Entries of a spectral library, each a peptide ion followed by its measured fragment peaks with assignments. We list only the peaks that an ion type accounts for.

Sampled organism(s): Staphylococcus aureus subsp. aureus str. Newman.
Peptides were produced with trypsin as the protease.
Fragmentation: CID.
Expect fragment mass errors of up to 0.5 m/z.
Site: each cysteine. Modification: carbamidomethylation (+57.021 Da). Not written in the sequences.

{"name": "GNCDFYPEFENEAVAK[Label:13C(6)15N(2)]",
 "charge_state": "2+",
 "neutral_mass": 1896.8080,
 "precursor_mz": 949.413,
 "mz": [396.3, 447.1, 577.2, 594.2, 739.4, 740.3, 741.4, 757.3, 768.5, 863.8, 915.5, 1044.6, 1141.6, 1142.7, 1259.4, 1304.6, 1451.8, 1672.7],
 "RelativeIntensity": [13, 20, 22, 40, 49, 80, 11, 206, 14, 35, 45, 35, 1000, 19, 31, 201, 27, 31],
 "label": ["y4", "b4", "b5-NH3", "b5", "b6-H2O", "b6-NH3", "b6-NH3 M+1", "b6", "y7", "y14(2+)", "y8", "y9", "y10", "y10 M+1", "b10", "y11", "y12", "b14"]}
Probability: 0.99

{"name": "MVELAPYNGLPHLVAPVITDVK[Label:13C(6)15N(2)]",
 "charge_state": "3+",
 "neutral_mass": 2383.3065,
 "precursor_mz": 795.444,
 "mz": [544.2, 863.6, 921.1, 956.6, 1013.1, 1062.6, 1077.6],
 "RelativeIntensity": [69, 32, 1000, 288, 125, 23, 171],
 "label": ["b5", "y16-H2O(2+)", "y17(2+)", "y18(2+)", "y19(2+)", "y10", "y20(2+)"]}
Probability: 0.99

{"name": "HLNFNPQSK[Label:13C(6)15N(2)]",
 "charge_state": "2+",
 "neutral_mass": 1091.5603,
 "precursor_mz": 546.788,
 "mz": [223.1, 242.2, 251.2, 347.2, 365.2, 467.4, 512.5, 537.9, 581.4, 609.4, 626.4, 627.4, 728.5, 729.6, 824.6, 825.6, 834.6, 842.6, 843.6, 851.5, 852.6, 920.5, 955.6, 956.6],
 "RelativeIntensity": [119, 53, 309, 109, 40, 196, 48, 607, 65, 22, 224, 29, 190, 20, 33, 59, 25, 1000, 77, 132, 21, 23, 271, 34],
 "label": ["a2", "y2", "b2", "b3-H2O", "b3", "y4", "b4", "prec-H2O(2+)", "y5", "b5-NH3", "b5", "b5 M+1", "y6", "y6 M+1", "y7-H2O", "y7-NH3", "b7-NH3", "y7", "y7 M+1", "b7", "b7 M+1", "b8-H2O", "y8", "y8 M+1"]}
Probability: 0.99

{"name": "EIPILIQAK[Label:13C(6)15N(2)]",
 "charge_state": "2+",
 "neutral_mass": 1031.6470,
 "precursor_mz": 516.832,
 "mz": [215.1, 225.1, 243.1, 354.2, 395.7, 435.2, 467.3, 507.6, 548.4, 566.3, 580.5, 661.5, 790.6],
 "RelativeIntensity": [56, 25, 58, 101, 1000, 46, 107, 134, 104, 14, 86, 93, 341],
 "label": ["a2", "b2-H2O", "b2", "y3", "y7(2+)", "b4-H2O", "y4", "prec-H2O(2+)", "b5-H2O", "b5", "y5", "b6-H2O", "y7"]}
Probability: 0.99

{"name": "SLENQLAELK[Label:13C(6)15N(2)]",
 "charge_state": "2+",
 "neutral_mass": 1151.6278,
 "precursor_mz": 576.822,
 "mz": [173.2, 201.0, 268.2, 330.2, 379.3, 397.3, 444.2, 450.4, 468.2, 476.7, 554.3, 555.3, 567.8, 581.5, 667.4, 668.4, 685.5, 709.5, 738.5, 739.5, 756.4, 823.6, 867.4, 868.5, 885.5, 934.7, 952.6, 980.5, 981.5, 998.7],
 "RelativeIntensity": [133, 156, 159, 69, 113, 266, 53, 50, 516, 245, 112, 116, 421, 50, 89, 109, 170, 120, 91, 154, 132, 625, 61, 117, 140, 62, 1000, 56, 67, 91],
 "label": ["a2", "b2", "y2", "b3", "y3-H2O", "y3", "b4", "y4-H2O", "y4", "y8(2+)", "b5-H2O", "b5-NH3", "prec-H2O(2+)", "y5", "b6-H2O", "b6-NH3", "b6", "y6", "b7-H2O", "b7-NH3", "b7", "y7", "b8-H2O", "b8-NH3", "b8", "y8-H2O", "y8", "b9-H2O", "b9-NH3", "b9"]}
Probability: 0.99

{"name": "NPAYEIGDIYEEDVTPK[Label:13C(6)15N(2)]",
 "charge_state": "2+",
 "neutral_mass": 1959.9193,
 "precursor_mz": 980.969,
 "mz": [283.2, 353.3, 446.2, 558.3, 567.4, 575.3, 576.3, 660.3, 671.5, 672.4, 688.3, 689.4, 696.5, 728.4, 745.5, 825.4, 826.6, 843.4, 860.6, 861.5, 915.0, 924.3, 945.6, 955.7, 956.6, 957.7, 988.6, 989.7, 1101.7, 1102.7, 1136.7, 1137.7, 1216.6, 1217.8, 1255.7, 1273.8, 1274.8, 1386.8, 1387.9, 1515.8, 1516.9, 1609.0, 1609.9, 1679.0, 1679.9, 1692.8, 1709.8, 1710.9, 1750.0],
 "RelativeIntensity": [36, 93, 78, 99, 56, 216, 55, 58, 159, 53, 177, 91, 93, 61, 35, 151, 84, 43, 159, 53, 53, 288, 38, 53, 72, 34, 67, 35, 152, 100, 125, 65, 334, 130, 56, 1000, 548, 414, 272, 280, 162, 172, 101, 272, 185, 35, 108, 85, 53],
 "label": ["b3", "y3", "b4", "b5-NH3", "y5", "b5", "b5 M+1", "a6", "b6-NH3", "b6-NH3 M+1", "b6", "b6 M+1", "y6", "b7-NH3", "b7", "y7", "y7 M+1", "b8-NH3", "b8", "b8 M+1", "y16-H2O(2+)", "y16(2+)", "a9", "b9-H2O", "b9-NH3", "b9-NH3 M+1", "y8", "y8 M+1", "y9", "y9 M+1", "b10", "b10 M+1", "y10", "y10 M+1", "y11-H2O", "y11", "y11 M+1", "y12", "y12 M+1", "y13", "y13 M+1", "b14", "b14 M+1", "y14", "y14 M+1", "b15-NH3", "b15", "b15 M+1", "y15"]}
Probability: 0.99